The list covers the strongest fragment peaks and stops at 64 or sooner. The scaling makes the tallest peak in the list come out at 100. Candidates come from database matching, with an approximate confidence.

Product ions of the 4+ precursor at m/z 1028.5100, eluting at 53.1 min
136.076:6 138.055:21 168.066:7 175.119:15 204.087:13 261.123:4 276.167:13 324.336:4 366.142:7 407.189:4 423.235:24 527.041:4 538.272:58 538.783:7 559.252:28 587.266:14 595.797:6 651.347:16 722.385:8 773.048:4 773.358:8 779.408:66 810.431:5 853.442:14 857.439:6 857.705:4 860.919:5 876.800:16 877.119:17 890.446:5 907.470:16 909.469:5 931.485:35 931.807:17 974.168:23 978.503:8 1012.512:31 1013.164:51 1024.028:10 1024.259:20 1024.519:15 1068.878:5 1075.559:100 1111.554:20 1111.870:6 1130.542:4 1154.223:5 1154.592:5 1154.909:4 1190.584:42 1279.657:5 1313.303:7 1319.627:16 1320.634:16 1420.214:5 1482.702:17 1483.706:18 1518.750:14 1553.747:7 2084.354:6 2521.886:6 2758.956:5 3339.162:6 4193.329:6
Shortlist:
1) DRATDVDREDKLWLKPYVDLQ[+0.9840]AYEDPAQGALDFTR	highly likely
Formula: C182H276N48O61
Monoisotopic mass: 4109.9971 Da
Precursor mass error: +3.4 ppm
Intensity explained: 71%
Bonds covered: 19 of 34
Protein's organism: Homo sapiens
Observed mass: 4110.011 Da
Peak assignments: imm. Y at 136.076; y1 at 175.119; y4-NH3++ at 261.123; y2 at 276.167; y3 at 423.235; y4 at 538.272; b5 at 559.252; b10++ at 587.266; y11++ at 595.797; y5 at 651.347; y6 at 722.385; b7 at 773.358; y7 at 779.408; b20+++ at 810.431; b21+++ at 853.442; b14++ at 857.439; b22+++ at 877.119; y8-NH3 at 890.446; y8 at 907.470; b23+++ at 931.485; y9 at 978.503; precursor-H2O++++ at 1024.028; precursor-NH3++++ at 1024.259; precursor-NH3++++ isotope at 1024.519; b27+++ at 1068.878; y10 at 1075.559; b28+++ at 1111.554; b29+++ at 1130.542; b30+++ at 1154.223; y11 at 1190.584; b21++ at 1279.657; y12 at 1319.627; y12 isotope at 1320.634; y13 at 1482.702; y13 isotope at 1483.706; b25++ at 1518.750; y14 at 1553.747

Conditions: Source species: Homo sapiens. Digestion: trypsin. These are HCD spectra.